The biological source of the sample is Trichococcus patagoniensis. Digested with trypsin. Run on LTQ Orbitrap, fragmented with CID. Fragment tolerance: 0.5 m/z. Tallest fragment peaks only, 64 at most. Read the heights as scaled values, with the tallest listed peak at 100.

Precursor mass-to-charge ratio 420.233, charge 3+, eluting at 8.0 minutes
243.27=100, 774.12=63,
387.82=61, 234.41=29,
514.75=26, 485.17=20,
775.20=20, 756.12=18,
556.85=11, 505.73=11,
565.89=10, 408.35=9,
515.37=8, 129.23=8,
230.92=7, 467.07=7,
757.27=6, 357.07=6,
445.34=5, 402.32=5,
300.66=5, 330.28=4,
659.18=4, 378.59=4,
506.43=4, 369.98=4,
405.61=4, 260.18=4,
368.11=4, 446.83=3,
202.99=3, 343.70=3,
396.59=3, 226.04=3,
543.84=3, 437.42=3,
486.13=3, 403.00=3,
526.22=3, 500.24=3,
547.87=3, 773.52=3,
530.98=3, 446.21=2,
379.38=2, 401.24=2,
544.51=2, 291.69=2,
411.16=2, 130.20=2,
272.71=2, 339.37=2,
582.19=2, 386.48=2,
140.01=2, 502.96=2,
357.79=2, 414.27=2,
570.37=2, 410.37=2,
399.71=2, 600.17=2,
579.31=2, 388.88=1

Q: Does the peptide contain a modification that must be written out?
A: No, nothing to report.

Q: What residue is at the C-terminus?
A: K, that is, lysine.

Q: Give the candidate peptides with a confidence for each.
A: TEHYKDPKLK (confidence 99%)

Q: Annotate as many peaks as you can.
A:
260.18: y2
485.17: y4
300.66: y5++
514.75: y8++
230.92: b2
368.11: b3
530.98: b4
659.18: b5
774.12: b6
387.82: b6++
500.24: b8++
556.85: b9++
505.73: y8-H2O++
756.12: b6-H2O
202.99: a2
243.27: y4++ or y6+++
486.13: y4 13C
757.27: b6-H2O 13C
775.20: b6 13C

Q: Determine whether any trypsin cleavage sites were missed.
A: 2 found, after K5 and K8.

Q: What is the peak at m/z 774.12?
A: Ion b6 is the peak at m/z 774.12: the first 6 residues (TEHYKD), charge 1+.